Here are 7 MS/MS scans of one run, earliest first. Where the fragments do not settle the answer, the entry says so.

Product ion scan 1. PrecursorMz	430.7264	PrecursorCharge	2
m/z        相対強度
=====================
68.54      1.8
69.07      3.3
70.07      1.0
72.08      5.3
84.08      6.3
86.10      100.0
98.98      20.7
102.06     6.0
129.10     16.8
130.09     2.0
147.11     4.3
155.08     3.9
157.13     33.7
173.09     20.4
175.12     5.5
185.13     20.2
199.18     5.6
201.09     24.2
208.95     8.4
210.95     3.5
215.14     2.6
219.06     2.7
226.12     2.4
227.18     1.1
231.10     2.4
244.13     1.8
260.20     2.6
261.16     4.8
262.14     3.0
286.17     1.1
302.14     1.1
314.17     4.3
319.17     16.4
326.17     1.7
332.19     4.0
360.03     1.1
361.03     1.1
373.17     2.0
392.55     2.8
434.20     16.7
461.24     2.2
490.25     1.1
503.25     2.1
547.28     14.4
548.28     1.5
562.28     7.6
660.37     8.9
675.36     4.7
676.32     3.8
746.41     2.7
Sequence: AEIIDGSR (80%)
Ions assigned: 86.10 imm(L/I) | 102.06 imm(E) | 173.09 a2 | 175.12 y1 | 199.18 int(II-CO) | 201.09 b2 | 227.18 int(II) | 286.17 a3 | 314.17 b3 | 319.17 y3 | 373.17 int(IDGS) | 434.20 y4 | 547.28 y5 | 660.37 y6
Looks chimeric with: IAITEANK (2+), giving 147.11 y1 | 185.13 b2 | 261.16 y2 | 332.19 y3 | 461.24 y4 | 562.28 y5 | 746.41 y7

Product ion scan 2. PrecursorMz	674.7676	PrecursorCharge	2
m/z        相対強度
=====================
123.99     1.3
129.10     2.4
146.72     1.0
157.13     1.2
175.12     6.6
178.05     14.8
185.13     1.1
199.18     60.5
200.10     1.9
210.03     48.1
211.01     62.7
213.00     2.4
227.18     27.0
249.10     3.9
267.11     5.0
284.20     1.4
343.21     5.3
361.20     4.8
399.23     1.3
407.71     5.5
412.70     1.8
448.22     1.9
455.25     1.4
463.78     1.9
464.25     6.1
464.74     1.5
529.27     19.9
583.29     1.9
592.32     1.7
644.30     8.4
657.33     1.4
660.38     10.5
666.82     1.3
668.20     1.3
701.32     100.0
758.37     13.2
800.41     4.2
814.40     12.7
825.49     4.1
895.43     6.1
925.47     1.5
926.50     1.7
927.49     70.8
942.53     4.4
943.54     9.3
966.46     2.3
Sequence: no peptide assigned

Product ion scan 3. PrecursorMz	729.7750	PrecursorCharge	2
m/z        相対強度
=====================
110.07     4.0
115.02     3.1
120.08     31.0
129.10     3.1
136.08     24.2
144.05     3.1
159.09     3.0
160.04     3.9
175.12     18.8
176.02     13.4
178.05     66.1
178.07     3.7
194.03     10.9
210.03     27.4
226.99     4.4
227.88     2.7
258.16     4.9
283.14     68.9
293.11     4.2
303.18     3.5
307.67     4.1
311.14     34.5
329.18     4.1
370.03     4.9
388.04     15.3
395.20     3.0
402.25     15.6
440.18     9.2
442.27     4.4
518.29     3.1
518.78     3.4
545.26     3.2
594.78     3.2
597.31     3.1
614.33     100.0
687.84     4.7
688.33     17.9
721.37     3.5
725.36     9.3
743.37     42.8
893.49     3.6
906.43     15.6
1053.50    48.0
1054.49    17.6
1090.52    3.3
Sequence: no confident match

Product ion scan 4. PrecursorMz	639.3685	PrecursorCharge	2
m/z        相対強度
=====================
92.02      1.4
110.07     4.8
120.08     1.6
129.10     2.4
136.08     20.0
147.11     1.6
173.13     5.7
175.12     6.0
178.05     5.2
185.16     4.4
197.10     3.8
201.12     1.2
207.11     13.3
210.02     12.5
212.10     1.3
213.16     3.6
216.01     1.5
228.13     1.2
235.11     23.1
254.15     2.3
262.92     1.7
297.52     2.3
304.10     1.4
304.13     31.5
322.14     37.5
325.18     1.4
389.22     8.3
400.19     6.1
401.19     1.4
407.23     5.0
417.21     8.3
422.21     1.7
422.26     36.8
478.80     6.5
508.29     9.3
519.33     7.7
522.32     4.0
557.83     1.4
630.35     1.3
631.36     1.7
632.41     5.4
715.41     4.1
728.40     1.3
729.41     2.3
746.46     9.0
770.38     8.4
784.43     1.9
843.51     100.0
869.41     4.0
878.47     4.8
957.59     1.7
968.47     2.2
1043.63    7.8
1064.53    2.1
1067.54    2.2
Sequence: not identified

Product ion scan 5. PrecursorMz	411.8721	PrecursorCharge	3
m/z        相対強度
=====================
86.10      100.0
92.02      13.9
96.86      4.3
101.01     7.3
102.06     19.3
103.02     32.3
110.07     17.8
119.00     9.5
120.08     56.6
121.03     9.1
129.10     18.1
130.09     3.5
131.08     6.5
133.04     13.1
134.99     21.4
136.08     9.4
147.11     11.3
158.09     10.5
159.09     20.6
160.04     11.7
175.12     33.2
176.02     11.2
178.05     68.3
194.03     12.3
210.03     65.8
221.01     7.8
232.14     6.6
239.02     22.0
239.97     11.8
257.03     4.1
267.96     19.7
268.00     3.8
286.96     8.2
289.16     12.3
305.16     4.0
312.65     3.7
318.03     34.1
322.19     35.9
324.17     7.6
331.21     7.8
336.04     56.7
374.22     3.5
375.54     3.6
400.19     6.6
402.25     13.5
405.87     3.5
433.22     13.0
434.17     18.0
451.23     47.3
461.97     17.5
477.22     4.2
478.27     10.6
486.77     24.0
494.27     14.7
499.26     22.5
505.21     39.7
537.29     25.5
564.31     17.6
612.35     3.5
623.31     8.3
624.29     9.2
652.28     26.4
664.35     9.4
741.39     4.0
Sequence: EGQHAFIEFR (85%)
Theoretical neutral mass: 1232.5938 Da | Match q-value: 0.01 | Order not fixed by the main ion series: E1-F6
Ions assigned: 86.10 imm(L/I) | 102.06 a1 | 110.07 imm(H) | 120.08 imm(F) | 158.09 y1-NH3 | 175.12 y1 | 305.16 y2-NH3 | 322.19 y2 | 405.87 parent-H2O³⁺ | 433.22 y3-H2O | 434.17 b4-H2O | 451.23 y3 | 505.21 b5-H2O | 564.31 y4 | 652.28 b6-H2O

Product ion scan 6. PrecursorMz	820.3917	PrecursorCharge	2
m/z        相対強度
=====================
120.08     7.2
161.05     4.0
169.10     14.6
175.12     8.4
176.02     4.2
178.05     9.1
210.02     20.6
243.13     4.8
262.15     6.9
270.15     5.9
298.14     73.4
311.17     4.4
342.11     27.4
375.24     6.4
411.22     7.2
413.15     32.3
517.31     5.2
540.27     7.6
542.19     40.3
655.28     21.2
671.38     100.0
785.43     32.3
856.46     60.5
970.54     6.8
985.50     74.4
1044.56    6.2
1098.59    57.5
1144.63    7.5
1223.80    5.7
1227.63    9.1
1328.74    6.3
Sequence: no peptide assigned

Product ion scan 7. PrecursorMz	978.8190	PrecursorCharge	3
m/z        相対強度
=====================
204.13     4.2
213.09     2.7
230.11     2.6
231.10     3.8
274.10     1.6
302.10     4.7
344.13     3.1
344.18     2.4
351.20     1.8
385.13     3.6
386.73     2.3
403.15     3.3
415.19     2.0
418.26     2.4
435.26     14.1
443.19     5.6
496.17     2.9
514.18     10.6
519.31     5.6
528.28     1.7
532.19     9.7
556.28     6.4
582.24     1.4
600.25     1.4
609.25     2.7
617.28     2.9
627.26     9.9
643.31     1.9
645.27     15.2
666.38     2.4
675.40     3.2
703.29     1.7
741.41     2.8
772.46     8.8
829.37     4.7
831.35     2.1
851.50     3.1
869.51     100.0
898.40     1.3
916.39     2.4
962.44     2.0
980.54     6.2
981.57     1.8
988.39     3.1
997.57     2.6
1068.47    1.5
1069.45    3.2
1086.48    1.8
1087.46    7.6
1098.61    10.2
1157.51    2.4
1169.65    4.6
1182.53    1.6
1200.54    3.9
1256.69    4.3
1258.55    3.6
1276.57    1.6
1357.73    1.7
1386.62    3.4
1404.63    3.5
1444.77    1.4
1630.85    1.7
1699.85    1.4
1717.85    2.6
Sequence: no confident match

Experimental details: Sampled organism(s): Pseudomonas aeruginosa PAO1. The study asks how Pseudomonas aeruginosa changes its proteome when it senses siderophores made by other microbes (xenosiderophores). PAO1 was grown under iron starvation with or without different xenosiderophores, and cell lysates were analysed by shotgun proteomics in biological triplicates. Experimental condition: strain: PAO1; material: cell lysate; medium: iron-starvation medium. Proteolysis was carried out with trypsin. Mass spectrometer: Q Exactive.